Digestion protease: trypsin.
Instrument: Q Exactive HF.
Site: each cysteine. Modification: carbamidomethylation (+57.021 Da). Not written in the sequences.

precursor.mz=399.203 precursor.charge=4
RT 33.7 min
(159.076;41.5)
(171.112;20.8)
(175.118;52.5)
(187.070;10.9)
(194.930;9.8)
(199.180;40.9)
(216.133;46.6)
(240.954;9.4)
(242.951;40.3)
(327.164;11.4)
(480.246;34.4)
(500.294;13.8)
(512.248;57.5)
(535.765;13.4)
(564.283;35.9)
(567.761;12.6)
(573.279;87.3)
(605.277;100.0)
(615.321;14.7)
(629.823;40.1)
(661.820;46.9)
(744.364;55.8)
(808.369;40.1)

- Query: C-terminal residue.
  Residue: arginine (R).

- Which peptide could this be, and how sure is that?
  TGLIGESKEDNM(ox)KR
How sure: near certain, 99%

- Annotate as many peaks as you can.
  175.12 → y1+
564.28 → y4+
808.37 → y6+
512.25 → y8++
605.28 → y10++
661.82 → y11++
159.08 → b2+
500.29 → y4-CH4SO+
615.32 → y5-CH4SO+
744.36 → y6-CH4SO+
480.25 → y8-CH4SO++
567.76 → y9-H2O++
573.28 → y10-CH4SO++
629.82 → y11-CH4SO++
171.11 → int(GL)
187.07 → int(GE)
216.13 → int(SK)

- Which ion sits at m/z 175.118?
  The peak at m/z 175.118 is assigned to y1+, which represents the last residue (R), charge 1+.

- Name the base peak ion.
  What appears at m/z 605.277 is y10++, namely the last 10 residues (GESKEDNMKR), charge 2+.

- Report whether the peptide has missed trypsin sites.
  2, after K8 and K13.

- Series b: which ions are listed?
  b2.